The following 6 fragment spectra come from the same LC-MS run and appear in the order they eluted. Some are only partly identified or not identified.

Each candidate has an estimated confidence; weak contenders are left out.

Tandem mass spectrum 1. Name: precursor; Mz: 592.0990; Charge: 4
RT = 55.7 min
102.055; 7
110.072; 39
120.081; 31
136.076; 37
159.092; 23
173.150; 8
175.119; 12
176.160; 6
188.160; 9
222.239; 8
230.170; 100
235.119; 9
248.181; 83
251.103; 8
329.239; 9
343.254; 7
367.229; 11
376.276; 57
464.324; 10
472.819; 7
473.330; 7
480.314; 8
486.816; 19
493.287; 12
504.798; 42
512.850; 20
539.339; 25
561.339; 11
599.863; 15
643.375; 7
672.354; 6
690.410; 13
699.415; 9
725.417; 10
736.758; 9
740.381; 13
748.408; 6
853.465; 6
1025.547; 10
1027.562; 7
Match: (tmt)-AGISGK(tmt)PEPTIEWYK(tmt) at M+2 - favoured
Peak assignments:
102.055; 7 <E immonium>
110.072; 39 <none>
120.081; 31 <none>
136.076; 37 <Y immonium>
159.092; 23 <W immonium>
173.150; 8 <none>
175.119; 12 <none>
176.160; 6 <none>
188.160; 9 <none>
222.239; 8 <none>
230.170; 100 <tag ion>
235.119; 9 <none>
248.181; 83 <none>
251.103; 8 <none>
329.239; 9 <none>
343.254; 7 <none>
367.229; 11 <none>
376.276; 57 <y1+>
464.324; 10 <none>
472.819; 7 <none>
473.330; 7 <none>
480.314; 8 <none>
486.816; 19 <b6++>
493.287; 12 <none>
504.798; 42 <none>
512.850; 20 <none>
539.339; 25 <y2+>
561.339; 11 <none>
599.863; 15 <b8++>
643.375; 7 <none>
672.354; 6 <none>
690.410; 13 <none>
699.415; 9 <none>
725.417; 10 <y3+>
736.758; 9 <none>
740.381; 13 <none>
748.408; 6 <none>
853.465; 6 <none>
1025.547; 10 <none>
1027.562; 7 <none>

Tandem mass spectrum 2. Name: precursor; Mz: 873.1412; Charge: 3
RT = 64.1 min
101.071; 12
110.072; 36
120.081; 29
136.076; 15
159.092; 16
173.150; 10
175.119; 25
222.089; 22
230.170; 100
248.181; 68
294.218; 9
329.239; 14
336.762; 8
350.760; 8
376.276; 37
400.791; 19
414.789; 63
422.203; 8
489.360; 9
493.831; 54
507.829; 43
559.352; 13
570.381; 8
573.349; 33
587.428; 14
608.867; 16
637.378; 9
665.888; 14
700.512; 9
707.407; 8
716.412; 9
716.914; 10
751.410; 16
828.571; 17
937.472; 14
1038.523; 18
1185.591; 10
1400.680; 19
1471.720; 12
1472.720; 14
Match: (tmt)-K(tmt)LQWMAGGTFTGEALQYTR at M+1 - secure
Monoisotopic mass: 2615.3936 Da; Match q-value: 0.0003; Protein match: Collagen alpha-1(VI) chain (Col6a1, Q04857)
Peak assignments:
101.071; 12 <Q immonium>
110.072; 36 <none>
120.081; 29 <F immonium>
136.076; 15 <Y immonium>
159.092; 16 <W immonium>
173.150; 10 <none>
175.119; 25 <y1+>
222.089; 22 <none>
230.170; 100 <tag ion>
248.181; 68 <none>
294.218; 9 <b1++>
329.239; 14 <none>
336.762; 8 <none>
350.760; 8 <b2++>
376.276; 37 <none>
400.791; 19 <none>
414.789; 63 <b3++>
422.203; 8 <y3-NH3+>
489.360; 9 <none>
493.831; 54 <none>
507.829; 43 <b4++>
559.352; 13 <none>
570.381; 8 <none>
573.349; 33 <b5++>
587.428; 14 <b1+>
608.867; 16 <b6++>
637.378; 9 <b7++>
665.888; 14 <b8++>
700.512; 9 <b2+>
707.407; 8 <b9-H2O++>
716.412; 9 <b9++>
716.914; 10 <b9++ isotope>
751.410; 16 <y6+>
828.571; 17 <b3+>
937.472; 14 <y8+>
1038.523; 18 <y9+>
1185.591; 10 <y10+>
1400.680; 19 <y13+>
1471.720; 12 <y14+>
1472.720; 14 <y14+ isotope>

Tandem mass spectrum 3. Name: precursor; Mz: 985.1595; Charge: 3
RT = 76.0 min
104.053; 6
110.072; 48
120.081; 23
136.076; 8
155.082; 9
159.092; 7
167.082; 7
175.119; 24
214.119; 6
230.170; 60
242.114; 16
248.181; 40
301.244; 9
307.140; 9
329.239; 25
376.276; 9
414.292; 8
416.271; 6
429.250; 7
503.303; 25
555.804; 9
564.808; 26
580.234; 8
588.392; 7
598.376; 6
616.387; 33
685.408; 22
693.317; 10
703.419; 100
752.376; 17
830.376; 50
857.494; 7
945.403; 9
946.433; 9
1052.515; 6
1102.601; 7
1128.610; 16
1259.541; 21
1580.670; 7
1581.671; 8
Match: (tmt)-VSSISPGSTTLLSSFGAWDHIC(cam)NMR at M+1 - secure
Monoisotopic mass: 2951.4473 Da; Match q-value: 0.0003; Protein match: Ubiquinone biosynthesis monooxygenase COQ6, mitochondrial (Coq6, Q8R1S0)
Peak assignments:
104.053; 6 <M immonium>
110.072; 48 <H immonium>
120.081; 23 <F immonium>
136.076; 8 <none>
155.082; 9 <int(PG)>
159.092; 7 <W immonium>
167.082; 7 <none>
175.119; 24 <y1+>
214.119; 6 <none>
230.170; 60 <tag ion>
242.114; 16 <int(SPG)>
248.181; 40 <none>
301.244; 9 <a1+>
307.140; 9 <none>
329.239; 25 <b1+>
376.276; 9 <none>
414.292; 8 <none>
416.271; 6 <b2+>
429.250; 7 <none>
503.303; 25 <b3+>
555.804; 9 <none>
564.808; 26 <none>
580.234; 8 <y4+>
588.392; 7 <a4+>
598.376; 6 <b4-H2O+>
616.387; 33 <b4+>
685.408; 22 <b5-H2O+>
693.317; 10 <y5+>
703.419; 100 <b5+>
752.376; 17 <none>
830.376; 50 <y6+>
857.494; 7 <b7+>
945.403; 9 <y7+>
946.433; 9 <none>
1052.515; 6 <none>
1102.601; 7 <none>
1128.610; 16 <b10-H2O+>
1259.541; 21 <y10+>
1580.670; 7 <y13+>
1581.671; 8 <y13+ isotope>

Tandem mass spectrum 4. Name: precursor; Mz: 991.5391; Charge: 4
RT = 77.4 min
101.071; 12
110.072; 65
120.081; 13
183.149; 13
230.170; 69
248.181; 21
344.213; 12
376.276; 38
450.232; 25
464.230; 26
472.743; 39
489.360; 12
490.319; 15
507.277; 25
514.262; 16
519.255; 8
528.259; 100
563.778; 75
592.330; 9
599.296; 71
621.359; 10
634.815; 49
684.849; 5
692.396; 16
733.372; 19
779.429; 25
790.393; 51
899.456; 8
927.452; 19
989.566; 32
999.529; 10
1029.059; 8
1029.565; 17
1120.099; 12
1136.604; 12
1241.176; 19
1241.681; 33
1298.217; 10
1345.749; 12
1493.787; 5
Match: (tmt)-NYPEGHQAAAVLPVLDLAQRQN(deam)GWLPISAMNK(tmt) at M+2 - probable
Monoisotopic mass: 3960.1086 Da; Protein match: NADH dehydrogenase [ubiquinone] flavoprotein 2, mitochondrial (Ndufv2, Q9D6J6)
Peak assignments:
101.071; 12 <Q immonium>
110.072; 65 <H immonium>
120.081; 13 <none>
183.149; 13 <none>
230.170; 69 <tag ion>
248.181; 21 <none>
344.213; 12 <b1+>
376.276; 38 <y1+>
450.232; 25 <none>
464.230; 26 <b6++>
472.743; 39 <none>
489.360; 12 <none>
490.319; 15 <y2+>
507.277; 25 <b2+>
514.262; 16 <none>
519.255; 8 <b7-H2O++>
528.259; 100 <b7++>
563.778; 75 <b8++>
592.330; 9 <none>
599.296; 71 <b9++>
621.359; 10 <y3+>
634.815; 49 <b10++>
684.849; 5 <none>
692.396; 16 <y4+>
733.372; 19 <b4+>
779.429; 25 <y5+>
790.393; 51 <b5+>
899.456; 8 <a6+>
927.452; 19 <b6+>
989.566; 32 <y7+>
999.529; 10 <none>
1029.059; 8 <y16++>
1029.565; 17 <y16++ isotope>
1120.099; 12 <none>
1136.604; 12 <none>
1241.176; 19 <y20++>
1241.681; 33 <y20++ isotope>
1298.217; 10 <none>
1345.749; 12 <y10+>
1493.787; 5 <none>

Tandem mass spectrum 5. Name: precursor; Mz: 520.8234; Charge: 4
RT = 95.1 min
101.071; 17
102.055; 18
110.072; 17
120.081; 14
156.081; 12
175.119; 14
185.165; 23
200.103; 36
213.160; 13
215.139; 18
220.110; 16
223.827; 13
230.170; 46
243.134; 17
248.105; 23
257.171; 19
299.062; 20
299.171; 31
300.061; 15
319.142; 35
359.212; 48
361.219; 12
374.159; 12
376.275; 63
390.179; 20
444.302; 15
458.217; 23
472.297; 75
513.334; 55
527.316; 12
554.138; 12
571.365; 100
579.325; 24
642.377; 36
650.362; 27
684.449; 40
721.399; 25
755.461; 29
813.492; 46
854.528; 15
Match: (tmt)-EIVLELVAQVLEHK(tmt) at M+2 - secure
Monoisotopic mass: 2077.2553 Da; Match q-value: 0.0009; Protein match: Calsequestrin-2 (Casq2, O09161)
Peak assignments:
101.071; 17 <Q immonium>
102.055; 18 <E immonium>
110.072; 17 <H immonium>
120.081; 14 <none>
156.081; 12 <none>
175.119; 14 <none>
185.165; 23 <int(IV-CO)>
200.103; 36 <int(AQ)>
213.160; 13 <int(IV)>
215.139; 18 <int(LE-CO)>
220.110; 16 <none>
223.827; 13 <none>
230.170; 46 <tag ion>
243.134; 17 <int(LE)>
248.105; 23 <none>
257.171; 19 <y2++>
299.062; 20 <none>
299.171; 31 <int(VAQ)>
300.061; 15 <none>
319.142; 35 <none>
359.212; 48 <b1+>
361.219; 12 <none>
374.159; 12 <none>
376.275; 63 <y1+>
390.179; 20 <none>
444.302; 15 <a2+>
458.217; 23 <none>
472.297; 75 <b2+>
513.334; 55 <y2+>
527.316; 12 <y7++>
554.138; 12 <none>
571.365; 100 <b3+>
579.325; 24 <none>
642.377; 36 <y3+>
650.362; 27 <none>
684.449; 40 <b4+>
721.399; 25 <none>
755.461; 29 <y4+>
813.492; 46 <b5+>
854.528; 15 <y5+>

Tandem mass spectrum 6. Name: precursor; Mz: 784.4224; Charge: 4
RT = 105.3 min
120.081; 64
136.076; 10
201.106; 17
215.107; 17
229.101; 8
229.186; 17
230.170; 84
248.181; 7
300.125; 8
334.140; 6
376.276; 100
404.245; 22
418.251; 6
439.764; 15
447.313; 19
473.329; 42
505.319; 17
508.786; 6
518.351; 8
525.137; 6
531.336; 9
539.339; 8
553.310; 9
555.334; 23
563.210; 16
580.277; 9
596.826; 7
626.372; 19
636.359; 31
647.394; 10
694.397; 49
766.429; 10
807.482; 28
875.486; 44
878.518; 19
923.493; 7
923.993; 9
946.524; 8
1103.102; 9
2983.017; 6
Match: (tmt)-TSLYLASSASAEFFADIALAPMEAAK(tmt) at M+1 - probable
Monoisotopic mass: 3132.6459 Da; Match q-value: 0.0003; Protein match: Solute carrier family 25 member 3 (Slc25a3, Q8VEM8)
Peak assignments:
120.081; 64 <F immonium>
136.076; 10 <Y immonium>
201.106; 17 <int(PM-CO)>
215.107; 17 <none>
229.101; 8 <int(PM)>
229.186; 17 <none>
230.170; 84 <tag ion>
248.181; 7 <none>
300.125; 8 <none>
334.140; 6 <int(FAD)>
376.276; 100 <y1+>
404.245; 22 <none>
418.251; 6 <b2+>
439.764; 15 <none>
447.313; 19 <y2+>
473.329; 42 <none>
505.319; 17 <none>
508.786; 6 <none>
518.351; 8 <y3+>
525.137; 6 <none>
531.336; 9 <b3+>
539.339; 8 <none>
553.310; 9 <none>
555.334; 23 <none>
563.210; 16 <none>
580.277; 9 <none>
596.826; 7 <none>
626.372; 19 <none>
636.359; 31 <none>
647.394; 10 <y4+>
694.397; 49 <b4+>
766.429; 10 <none>
807.482; 28 <b5+>
875.486; 44 <y6+>
878.518; 19 <b6+>
923.493; 7 <none>
923.993; 9 <none>
946.524; 8 <y7+>
1103.102; 9 <none>
2983.017; 6 <none>

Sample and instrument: Sample from Mus musculus. Conditions of this sample: strain: C57BL/6J; material: heart left ventricle. enzyme=trypsin. Instrument: Q Exactive; fragmentation: HCD.